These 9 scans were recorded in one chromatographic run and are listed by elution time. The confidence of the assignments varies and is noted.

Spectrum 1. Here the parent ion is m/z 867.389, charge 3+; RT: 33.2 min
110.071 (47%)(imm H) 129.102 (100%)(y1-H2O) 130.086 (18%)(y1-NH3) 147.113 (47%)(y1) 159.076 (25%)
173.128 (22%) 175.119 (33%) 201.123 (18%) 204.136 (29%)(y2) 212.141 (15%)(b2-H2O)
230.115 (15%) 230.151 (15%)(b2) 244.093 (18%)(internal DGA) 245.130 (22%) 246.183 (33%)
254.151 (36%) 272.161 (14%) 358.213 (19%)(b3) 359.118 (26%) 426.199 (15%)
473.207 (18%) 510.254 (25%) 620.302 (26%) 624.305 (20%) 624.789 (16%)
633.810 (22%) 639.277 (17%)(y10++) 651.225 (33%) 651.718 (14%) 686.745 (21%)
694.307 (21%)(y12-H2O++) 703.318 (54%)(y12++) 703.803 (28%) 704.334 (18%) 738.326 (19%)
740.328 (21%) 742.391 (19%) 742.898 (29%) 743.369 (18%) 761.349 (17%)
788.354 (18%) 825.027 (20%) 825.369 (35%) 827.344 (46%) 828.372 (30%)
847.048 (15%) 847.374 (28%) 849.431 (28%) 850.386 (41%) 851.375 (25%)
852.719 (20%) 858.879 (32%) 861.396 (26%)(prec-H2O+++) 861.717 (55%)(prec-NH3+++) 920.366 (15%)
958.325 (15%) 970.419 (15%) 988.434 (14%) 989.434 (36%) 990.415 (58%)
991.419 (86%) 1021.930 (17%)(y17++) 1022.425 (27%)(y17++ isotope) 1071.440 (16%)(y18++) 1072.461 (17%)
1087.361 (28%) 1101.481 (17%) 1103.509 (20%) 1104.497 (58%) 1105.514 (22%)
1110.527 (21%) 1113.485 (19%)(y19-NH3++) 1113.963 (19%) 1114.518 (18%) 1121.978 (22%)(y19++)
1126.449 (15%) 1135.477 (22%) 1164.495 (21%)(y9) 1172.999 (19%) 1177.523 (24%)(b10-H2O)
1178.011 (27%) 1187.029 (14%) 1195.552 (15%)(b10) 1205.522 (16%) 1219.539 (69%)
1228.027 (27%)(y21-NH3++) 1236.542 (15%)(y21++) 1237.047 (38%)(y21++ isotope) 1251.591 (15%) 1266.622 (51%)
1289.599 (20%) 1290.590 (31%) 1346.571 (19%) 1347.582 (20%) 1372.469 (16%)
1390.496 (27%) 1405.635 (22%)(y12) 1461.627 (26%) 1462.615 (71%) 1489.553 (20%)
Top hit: KTQTVC(+57.02)NFTDGALVQHQEWDGK plus a calcium ion in place of two protons (+37.947 Da), site not determined (40%)
Precursor neutral mass: 2599.145 Da

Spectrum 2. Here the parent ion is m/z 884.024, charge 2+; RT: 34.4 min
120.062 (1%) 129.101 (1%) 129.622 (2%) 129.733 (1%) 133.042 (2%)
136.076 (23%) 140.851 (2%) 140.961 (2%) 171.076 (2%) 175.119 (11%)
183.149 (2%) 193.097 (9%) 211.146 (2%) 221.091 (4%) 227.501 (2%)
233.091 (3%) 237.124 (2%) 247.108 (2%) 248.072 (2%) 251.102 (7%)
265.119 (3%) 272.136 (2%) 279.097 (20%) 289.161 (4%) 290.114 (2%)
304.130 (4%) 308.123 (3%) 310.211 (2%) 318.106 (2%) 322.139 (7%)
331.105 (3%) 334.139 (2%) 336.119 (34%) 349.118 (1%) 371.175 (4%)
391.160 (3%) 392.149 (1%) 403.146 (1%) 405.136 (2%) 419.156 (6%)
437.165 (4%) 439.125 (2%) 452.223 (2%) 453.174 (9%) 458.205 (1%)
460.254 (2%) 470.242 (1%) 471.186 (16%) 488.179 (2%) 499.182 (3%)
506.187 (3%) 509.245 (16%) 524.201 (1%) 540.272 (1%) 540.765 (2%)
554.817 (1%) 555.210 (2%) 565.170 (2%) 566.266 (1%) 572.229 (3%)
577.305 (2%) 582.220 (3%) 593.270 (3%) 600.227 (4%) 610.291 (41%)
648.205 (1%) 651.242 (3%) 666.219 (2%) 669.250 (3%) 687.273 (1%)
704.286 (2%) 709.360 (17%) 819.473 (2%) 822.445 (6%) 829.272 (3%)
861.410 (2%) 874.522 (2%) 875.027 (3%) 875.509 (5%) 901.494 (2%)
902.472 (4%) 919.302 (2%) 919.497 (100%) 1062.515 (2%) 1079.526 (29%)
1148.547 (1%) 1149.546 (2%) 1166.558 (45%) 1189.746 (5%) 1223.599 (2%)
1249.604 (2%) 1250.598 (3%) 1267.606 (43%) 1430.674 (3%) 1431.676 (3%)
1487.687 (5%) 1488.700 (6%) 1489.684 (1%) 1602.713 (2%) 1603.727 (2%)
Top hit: unassigned
Precursor neutral mass: 1766.033 Da

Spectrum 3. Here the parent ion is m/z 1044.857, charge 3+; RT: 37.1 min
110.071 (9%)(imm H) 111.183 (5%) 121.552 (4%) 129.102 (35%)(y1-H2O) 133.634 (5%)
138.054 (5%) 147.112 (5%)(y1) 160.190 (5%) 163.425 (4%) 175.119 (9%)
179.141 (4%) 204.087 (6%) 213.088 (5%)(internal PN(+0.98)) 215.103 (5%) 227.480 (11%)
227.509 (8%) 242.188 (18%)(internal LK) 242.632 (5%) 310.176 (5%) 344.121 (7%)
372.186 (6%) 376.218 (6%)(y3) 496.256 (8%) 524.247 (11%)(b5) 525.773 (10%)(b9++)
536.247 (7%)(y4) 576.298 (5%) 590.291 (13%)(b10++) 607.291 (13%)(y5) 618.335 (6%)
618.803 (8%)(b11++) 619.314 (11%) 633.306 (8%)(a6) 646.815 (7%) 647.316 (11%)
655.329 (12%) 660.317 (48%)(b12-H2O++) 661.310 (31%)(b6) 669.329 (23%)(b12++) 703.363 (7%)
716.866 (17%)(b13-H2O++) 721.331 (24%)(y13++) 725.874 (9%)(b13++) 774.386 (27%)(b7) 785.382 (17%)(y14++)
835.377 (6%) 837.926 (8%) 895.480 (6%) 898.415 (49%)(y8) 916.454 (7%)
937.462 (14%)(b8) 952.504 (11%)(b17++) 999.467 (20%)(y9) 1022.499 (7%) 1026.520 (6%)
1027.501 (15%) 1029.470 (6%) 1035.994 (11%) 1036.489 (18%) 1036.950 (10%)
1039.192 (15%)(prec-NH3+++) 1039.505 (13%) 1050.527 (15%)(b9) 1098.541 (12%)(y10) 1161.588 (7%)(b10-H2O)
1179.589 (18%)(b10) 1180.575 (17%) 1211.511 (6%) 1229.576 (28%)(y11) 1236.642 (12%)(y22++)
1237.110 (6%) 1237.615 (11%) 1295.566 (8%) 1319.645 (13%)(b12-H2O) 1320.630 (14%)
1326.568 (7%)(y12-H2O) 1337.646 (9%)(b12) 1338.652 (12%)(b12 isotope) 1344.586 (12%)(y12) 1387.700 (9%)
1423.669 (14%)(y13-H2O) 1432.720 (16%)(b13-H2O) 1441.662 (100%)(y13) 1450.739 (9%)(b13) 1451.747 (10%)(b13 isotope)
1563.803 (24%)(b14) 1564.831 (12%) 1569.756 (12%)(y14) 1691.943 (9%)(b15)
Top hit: ALSDHHIYLEGTLLKPN(+0.98)MVTPGHAC(+57.02)TQK (98%)
Monoisotopic mass: 3131.5532 Da
Share of listed intensity explained: 69%
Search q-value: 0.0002
Protein match: Fructose-bisphosphate aldolase (ALDOA, A0ABI0NJ70)
Protein positions: 297-324
Precursor neutral mass: 3131.549 Da

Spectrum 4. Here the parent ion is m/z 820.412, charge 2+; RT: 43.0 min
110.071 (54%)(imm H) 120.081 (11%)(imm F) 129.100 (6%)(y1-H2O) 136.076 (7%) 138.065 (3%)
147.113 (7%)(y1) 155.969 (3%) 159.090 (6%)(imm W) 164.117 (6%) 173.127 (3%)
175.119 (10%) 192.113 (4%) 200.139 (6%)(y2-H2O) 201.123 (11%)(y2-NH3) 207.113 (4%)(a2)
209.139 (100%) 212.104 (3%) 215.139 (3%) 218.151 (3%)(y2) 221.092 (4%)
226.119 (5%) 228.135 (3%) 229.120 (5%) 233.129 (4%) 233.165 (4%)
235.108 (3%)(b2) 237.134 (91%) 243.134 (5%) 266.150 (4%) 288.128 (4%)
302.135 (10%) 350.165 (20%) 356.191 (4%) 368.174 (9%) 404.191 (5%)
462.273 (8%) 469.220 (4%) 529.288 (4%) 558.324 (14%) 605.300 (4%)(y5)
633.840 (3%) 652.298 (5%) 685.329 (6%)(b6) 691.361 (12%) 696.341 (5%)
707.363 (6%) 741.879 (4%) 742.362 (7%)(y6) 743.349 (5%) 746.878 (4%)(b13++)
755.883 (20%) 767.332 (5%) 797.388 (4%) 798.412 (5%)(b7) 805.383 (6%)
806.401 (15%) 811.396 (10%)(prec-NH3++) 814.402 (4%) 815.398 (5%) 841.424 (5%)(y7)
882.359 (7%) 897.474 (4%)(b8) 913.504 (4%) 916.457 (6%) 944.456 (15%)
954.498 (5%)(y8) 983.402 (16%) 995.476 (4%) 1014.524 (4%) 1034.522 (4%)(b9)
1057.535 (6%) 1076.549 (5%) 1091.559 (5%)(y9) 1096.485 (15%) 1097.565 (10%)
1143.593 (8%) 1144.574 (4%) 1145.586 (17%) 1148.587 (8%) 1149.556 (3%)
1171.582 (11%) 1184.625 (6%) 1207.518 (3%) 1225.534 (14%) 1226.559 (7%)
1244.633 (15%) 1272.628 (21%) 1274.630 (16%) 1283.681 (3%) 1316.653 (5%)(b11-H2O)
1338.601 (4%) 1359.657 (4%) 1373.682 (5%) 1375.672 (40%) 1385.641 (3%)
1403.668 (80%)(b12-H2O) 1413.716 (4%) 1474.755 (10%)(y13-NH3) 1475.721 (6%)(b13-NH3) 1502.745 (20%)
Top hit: FSAELHLVHWNSAK isolated at M+1 (50%)
Precursor neutral mass: 1638.809 Da (M+1 peak)

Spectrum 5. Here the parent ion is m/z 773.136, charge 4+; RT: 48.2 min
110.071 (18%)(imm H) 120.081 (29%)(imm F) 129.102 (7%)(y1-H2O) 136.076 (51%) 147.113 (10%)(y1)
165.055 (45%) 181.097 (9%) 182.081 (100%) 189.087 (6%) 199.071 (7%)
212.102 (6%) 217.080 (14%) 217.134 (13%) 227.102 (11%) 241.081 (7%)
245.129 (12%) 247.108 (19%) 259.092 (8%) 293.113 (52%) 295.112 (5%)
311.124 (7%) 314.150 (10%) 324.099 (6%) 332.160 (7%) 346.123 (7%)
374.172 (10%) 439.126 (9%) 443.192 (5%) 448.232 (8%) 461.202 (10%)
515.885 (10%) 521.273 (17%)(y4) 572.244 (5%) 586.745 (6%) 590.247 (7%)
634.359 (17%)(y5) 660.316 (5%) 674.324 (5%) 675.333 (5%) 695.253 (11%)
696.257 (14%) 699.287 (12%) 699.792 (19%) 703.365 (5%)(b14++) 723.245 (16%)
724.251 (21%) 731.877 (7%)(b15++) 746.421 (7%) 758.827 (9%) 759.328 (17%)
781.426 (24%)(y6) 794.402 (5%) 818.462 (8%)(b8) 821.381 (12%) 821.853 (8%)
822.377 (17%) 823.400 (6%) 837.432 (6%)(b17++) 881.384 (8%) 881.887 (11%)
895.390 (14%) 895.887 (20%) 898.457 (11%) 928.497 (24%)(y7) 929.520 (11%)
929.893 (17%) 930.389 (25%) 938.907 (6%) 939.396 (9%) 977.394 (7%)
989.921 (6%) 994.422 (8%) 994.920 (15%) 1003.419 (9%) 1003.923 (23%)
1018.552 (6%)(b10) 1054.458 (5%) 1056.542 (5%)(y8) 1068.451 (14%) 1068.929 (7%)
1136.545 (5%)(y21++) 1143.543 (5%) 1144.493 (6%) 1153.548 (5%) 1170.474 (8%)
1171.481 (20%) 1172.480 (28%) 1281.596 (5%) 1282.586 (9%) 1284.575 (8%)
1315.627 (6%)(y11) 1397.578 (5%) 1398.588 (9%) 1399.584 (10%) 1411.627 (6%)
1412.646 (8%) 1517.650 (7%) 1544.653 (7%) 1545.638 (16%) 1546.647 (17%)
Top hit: LKHEGPGVLSMANAGPNTN(+0.98)GSQFFIC(+57.02)TIK (85%)
Monoisotopic mass: 3088.5110 Da
Share of listed intensity explained: 15%
Protein match: Peptidyl-prolyl cis-trans isomerase F, mitochondrial (PPIF, P30404)
Protein positions: 133-161
Precursor neutral mass: 3088.515 Da

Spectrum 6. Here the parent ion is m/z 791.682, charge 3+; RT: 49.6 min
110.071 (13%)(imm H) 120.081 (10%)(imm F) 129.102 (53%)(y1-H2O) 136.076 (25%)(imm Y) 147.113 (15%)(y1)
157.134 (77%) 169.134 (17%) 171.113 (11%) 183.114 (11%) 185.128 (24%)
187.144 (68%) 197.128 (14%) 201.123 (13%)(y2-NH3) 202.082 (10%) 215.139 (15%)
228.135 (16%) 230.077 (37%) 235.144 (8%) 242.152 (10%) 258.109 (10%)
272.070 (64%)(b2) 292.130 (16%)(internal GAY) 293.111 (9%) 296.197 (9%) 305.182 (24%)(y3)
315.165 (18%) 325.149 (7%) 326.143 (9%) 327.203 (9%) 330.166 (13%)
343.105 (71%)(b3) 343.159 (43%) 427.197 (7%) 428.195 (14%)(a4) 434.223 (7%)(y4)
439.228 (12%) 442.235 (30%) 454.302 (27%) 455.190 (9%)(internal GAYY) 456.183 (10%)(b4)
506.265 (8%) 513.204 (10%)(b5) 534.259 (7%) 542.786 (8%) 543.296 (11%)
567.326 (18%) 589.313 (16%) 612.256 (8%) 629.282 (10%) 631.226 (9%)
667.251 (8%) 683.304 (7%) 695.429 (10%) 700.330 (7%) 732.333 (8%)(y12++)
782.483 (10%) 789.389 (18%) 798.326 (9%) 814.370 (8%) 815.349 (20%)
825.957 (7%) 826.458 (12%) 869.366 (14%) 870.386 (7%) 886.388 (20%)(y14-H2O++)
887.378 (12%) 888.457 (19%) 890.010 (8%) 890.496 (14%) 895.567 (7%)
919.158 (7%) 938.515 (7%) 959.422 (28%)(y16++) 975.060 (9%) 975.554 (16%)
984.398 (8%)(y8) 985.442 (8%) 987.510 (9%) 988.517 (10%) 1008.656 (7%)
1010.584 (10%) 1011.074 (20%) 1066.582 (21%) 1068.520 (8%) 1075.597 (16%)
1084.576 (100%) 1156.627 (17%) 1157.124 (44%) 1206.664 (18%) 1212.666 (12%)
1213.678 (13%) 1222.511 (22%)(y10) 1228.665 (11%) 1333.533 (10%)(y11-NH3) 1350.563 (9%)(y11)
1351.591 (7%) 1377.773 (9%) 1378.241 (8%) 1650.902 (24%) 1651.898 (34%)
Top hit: C(+57.02)Q(-17.03)AIGAYYIQHTC(+57.02)FQDESAK (75%)
Precursor neutral mass: 2372.024 Da

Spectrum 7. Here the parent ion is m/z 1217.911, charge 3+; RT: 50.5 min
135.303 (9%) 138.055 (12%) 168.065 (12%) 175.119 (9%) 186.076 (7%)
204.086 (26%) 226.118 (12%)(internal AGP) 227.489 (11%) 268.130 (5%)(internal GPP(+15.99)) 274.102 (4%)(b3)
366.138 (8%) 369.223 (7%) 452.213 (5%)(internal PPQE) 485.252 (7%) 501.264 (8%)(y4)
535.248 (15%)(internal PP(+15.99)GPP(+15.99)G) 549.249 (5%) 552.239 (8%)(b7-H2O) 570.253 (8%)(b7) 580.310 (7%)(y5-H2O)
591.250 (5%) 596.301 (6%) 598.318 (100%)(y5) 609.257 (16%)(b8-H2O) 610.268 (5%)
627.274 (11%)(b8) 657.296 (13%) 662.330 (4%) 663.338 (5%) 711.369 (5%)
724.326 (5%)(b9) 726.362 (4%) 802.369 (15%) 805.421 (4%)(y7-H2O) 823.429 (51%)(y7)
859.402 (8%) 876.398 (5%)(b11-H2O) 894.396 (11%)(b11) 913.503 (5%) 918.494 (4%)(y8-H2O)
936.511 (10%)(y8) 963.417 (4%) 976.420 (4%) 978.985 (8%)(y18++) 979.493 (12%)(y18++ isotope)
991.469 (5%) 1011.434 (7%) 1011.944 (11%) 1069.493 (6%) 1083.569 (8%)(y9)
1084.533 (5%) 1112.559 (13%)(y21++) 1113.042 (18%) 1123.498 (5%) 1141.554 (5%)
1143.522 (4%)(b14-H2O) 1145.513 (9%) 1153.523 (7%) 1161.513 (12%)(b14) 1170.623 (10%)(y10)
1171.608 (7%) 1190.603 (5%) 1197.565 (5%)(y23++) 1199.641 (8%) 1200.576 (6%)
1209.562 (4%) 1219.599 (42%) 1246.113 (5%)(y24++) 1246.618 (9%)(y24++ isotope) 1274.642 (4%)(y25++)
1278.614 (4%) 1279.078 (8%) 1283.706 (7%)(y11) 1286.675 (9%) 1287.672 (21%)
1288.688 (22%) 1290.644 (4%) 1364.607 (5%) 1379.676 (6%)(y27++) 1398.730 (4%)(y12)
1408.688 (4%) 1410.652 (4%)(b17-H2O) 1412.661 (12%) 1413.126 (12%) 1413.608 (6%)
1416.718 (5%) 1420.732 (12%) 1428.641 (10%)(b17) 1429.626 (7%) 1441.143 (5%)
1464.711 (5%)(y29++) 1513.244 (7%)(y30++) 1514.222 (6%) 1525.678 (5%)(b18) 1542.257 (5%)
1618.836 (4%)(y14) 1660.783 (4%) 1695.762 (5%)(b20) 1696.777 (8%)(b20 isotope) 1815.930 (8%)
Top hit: TGDAGPAGPP(+15.99)GPP(+15.99)GPP(+15.99)GPP(+15.99)GPPSGGYDLSFLPQPPQEK (70%)
Precursor neutral mass: 3650.711 Da

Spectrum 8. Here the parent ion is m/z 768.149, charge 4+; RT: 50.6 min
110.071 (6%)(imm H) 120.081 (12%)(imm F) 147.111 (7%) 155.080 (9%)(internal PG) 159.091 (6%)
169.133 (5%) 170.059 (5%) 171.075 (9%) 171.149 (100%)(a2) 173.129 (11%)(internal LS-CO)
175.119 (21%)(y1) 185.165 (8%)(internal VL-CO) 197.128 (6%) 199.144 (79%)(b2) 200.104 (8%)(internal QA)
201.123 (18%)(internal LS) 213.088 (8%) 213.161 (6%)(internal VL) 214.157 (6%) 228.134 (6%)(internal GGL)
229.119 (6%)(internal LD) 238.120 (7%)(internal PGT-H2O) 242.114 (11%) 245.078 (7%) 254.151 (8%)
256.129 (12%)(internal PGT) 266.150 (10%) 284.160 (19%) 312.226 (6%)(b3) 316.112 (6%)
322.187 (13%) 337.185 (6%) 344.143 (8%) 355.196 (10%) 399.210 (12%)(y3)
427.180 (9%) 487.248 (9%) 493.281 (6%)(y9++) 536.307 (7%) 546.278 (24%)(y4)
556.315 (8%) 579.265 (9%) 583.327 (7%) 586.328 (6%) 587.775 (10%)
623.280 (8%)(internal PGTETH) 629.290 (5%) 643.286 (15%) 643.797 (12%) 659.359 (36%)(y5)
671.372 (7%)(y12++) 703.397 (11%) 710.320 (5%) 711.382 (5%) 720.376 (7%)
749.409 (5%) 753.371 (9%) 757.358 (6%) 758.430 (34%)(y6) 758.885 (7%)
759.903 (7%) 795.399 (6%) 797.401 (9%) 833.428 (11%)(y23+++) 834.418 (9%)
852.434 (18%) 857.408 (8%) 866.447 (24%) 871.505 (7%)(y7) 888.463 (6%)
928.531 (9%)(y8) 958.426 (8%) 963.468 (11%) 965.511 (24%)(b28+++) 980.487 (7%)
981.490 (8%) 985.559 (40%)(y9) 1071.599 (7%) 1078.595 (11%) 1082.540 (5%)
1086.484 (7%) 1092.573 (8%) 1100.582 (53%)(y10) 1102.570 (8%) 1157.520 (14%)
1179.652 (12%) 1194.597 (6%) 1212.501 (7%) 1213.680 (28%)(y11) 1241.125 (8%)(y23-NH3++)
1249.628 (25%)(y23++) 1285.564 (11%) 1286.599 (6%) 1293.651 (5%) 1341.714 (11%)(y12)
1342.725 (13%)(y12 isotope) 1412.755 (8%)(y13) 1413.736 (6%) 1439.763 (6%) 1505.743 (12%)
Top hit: VVLSTAPGTETHSFTQAQLDGGLVLFSHR isolated at M+1 (90%)
Monoisotopic mass: 3067.5727 Da
Share of listed intensity explained: 55%
Protein match: Chondroitin sulfate proteoglycan 4 (CSPG4, F1MY84)
Protein positions: 1518-1546
Precursor neutral mass: 3068.567 Da (M+1 peak)

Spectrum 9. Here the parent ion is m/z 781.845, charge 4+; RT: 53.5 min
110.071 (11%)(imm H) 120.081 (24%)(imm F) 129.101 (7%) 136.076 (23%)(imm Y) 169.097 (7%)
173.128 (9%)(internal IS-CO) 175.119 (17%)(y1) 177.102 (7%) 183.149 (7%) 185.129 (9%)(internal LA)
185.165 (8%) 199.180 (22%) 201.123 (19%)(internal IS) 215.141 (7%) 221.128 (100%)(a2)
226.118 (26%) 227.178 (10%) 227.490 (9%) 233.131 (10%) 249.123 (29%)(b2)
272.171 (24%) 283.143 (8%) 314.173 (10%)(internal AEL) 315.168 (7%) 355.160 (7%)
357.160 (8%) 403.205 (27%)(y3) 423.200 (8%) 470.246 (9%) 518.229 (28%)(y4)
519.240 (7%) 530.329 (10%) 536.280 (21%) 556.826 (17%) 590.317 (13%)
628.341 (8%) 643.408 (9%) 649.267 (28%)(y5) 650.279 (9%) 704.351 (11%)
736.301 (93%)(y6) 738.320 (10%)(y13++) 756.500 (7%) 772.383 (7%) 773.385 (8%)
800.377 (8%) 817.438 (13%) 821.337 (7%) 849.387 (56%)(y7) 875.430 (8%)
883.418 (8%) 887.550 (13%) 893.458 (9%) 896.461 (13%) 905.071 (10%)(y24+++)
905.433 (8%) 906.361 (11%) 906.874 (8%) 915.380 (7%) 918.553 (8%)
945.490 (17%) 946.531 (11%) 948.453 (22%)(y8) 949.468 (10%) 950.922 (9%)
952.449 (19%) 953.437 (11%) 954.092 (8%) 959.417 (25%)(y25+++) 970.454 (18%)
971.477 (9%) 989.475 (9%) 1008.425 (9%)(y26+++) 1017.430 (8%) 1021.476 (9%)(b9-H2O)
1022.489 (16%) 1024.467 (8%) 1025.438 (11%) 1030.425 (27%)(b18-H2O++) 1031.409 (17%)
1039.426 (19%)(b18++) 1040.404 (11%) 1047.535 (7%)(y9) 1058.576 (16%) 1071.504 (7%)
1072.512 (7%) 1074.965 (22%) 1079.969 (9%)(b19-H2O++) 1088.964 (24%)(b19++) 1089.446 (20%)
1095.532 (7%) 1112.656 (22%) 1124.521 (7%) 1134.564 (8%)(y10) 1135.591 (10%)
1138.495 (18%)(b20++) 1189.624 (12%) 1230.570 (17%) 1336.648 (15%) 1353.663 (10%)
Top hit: TFYDAELAQMQTHISDTSVVLSMDNNR plus a calcium ion in place of two protons (+37.947 Da), site not determined (90%)
Precursor neutral mass: 3123.351 Da

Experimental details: Organism: Bos taurus. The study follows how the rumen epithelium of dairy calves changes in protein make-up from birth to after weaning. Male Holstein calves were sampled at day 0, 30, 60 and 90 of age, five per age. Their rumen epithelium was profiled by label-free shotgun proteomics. Conditions of this sample: strain: Holstein; material: rumen epithelium. Proteins were subjected to digestion with trypsin. These are HCD spectra acquired on Q Exactive HF.